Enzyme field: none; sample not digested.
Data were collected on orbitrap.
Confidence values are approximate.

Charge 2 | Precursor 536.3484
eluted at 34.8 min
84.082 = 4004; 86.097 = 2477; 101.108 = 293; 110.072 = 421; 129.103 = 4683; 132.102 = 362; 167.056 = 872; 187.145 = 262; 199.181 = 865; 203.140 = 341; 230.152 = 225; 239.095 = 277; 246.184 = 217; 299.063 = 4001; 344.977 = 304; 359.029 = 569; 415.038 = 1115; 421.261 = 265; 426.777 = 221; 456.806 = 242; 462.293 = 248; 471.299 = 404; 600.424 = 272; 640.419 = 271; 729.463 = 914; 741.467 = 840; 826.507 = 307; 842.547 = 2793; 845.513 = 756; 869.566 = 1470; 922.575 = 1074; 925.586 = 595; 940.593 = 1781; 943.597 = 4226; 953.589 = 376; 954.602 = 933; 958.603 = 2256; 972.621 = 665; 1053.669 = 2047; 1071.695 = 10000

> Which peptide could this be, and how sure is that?
KTLERIKAI (99%)

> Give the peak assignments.
84.082 Imm-K-NH3, 86.097 Imm-L/I, 101.108 a1, 132.102 y1, 203.140 y2, 230.152 b2, 426.777 b7-NH3 2+, 462.293 b8-NH3 2+, 600.424 y5, 729.463 y6, 741.467 b6, 842.547 y7, 869.566 b7, 922.575 b8-H2O, 925.586 y8-H2O, 940.593 b8, 943.597 y8, 1071.695 precursor